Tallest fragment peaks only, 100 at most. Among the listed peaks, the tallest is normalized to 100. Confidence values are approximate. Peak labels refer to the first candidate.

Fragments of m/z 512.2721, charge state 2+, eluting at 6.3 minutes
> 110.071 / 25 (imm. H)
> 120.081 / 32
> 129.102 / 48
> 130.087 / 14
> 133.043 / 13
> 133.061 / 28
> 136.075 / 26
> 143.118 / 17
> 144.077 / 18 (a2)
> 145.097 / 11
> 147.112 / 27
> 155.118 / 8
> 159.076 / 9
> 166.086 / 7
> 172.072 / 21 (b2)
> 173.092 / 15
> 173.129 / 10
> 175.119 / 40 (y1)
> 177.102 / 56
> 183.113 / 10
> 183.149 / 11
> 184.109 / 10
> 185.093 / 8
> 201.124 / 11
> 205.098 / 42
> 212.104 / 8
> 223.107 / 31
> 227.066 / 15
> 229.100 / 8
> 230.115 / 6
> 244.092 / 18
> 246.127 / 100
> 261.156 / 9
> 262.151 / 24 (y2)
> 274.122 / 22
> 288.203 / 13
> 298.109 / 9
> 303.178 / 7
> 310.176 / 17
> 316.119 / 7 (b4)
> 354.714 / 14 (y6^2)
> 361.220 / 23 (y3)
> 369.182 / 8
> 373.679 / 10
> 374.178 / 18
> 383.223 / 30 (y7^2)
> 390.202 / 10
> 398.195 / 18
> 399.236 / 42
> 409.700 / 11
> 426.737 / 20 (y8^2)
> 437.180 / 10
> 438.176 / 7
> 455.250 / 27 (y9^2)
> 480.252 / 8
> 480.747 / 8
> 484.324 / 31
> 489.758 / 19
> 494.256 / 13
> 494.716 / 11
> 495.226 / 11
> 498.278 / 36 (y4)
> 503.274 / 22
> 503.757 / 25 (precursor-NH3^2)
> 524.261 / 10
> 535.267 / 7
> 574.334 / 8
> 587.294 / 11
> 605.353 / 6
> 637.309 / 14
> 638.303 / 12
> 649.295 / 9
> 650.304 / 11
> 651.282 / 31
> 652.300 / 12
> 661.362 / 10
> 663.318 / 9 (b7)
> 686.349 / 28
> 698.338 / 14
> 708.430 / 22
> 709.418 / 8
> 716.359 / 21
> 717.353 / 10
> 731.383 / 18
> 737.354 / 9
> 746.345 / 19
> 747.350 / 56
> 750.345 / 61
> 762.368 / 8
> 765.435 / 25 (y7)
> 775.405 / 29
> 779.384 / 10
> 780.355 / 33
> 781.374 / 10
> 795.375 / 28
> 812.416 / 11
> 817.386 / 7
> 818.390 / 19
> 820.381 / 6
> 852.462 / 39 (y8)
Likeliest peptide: (+57.02)-GGSGPLHVSR
Probability: 85%
Formula: C42H70N16O14
Error: +3.8 ppm
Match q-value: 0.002
Precursor neutral mass: 1022.530 Da
Stretches of unproven order: P5-L6

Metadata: Taxonomy: Scophthalmus maximus. The proteins underwent trypsin digestion. MS2 spectra: HCD, acquired on Q Exactive HF.